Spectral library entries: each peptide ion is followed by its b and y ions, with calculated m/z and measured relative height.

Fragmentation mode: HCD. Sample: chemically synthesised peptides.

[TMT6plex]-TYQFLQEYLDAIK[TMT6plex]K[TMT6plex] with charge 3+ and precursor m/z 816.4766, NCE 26
376.2757 11 y1
459.3311 100 y4²⁺
1036.5770 11 b13²⁺
1530.7678 22 b10

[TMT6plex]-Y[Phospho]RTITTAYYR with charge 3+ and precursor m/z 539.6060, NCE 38
175.1190 95 y1
315.1541 24 b2²⁺
338.1823 15 y2
365.6780 10 b3²⁺
422.2200 7 b4²⁺
472.7438 4 b5²⁺
501.2456 35 y3
523.2677 19 b6²⁺
558.7863 54 b7²⁺
572.2827 55 y4
629.3010 5 b2
640.3179 70 b8²⁺
673.3304 69 y5
721.8495 35 b9²⁺
730.3486 100 b3
774.3781 74 y6
887.4622 16 y7
988.5098 13 y8

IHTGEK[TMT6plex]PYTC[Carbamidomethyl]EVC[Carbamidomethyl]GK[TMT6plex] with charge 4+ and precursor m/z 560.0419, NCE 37
217.1522 2 y2²⁺
251.1503 34 b2
297.1676 15 y3²⁺
331.5291 2 b7³⁺
346.7018 2 y4²⁺
352.1979 7 b3
376.2757 14 y1
419.5661 2 b9³⁺
433.2972 61 y2
448.2636 29 b6²⁺
496.7899 4 b7²⁺
538.2620 3 b5
578.3217 12 b8²⁺
593.3278 100 y3
628.8455 9 b9²⁺
692.3962 12 y4
708.8608 9 b10²⁺
773.3821 17 b11²⁺
821.4388 2 y5
822.9163 2 b12²⁺
895.5199 6 b6